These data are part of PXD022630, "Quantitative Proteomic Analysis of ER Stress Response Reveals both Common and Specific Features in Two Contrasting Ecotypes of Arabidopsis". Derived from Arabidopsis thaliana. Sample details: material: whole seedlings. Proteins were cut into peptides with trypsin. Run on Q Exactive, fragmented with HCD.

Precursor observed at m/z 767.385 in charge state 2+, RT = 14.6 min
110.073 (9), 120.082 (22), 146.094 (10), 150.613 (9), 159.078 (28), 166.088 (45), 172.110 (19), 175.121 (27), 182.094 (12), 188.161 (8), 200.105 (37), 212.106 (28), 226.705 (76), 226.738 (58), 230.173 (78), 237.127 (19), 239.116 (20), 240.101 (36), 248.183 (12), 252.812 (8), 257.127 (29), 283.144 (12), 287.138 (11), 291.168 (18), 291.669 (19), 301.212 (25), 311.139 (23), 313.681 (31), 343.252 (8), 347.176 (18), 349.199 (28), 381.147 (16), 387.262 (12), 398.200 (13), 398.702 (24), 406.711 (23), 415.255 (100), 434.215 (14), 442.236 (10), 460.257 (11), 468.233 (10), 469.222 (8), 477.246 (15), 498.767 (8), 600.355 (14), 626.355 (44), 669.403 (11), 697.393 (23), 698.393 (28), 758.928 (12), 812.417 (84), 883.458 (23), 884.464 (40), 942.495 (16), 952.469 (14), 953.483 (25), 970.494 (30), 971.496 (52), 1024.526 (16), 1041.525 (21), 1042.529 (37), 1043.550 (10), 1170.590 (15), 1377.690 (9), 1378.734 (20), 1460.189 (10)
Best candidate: [TMT6plex]-ANPNADASAQQAF (confidence 99%)
PTMs: a TMT 6/10/11-plex tag on the N-terminus; Share of listed intensity explained: 37%
Labelled peaks:
* 415.255 = b2
* 812.417 = b6
* 230.173 = cleaved tag
* 166.088 = y1
* 626.355 = b4
* 970.494 = b8
* 301.212 = b1
* 883.458 = b7
* 697.393 = b5
* 120.082 = Imm-F
* 1041.525 = b9
* 237.127 = y2
* 347.176 = y3-H2O
* 942.495 = a8
* 283.144 = internal PNA
* 387.262 = a2
* 669.403 = a5
* 287.138 = internal SAQ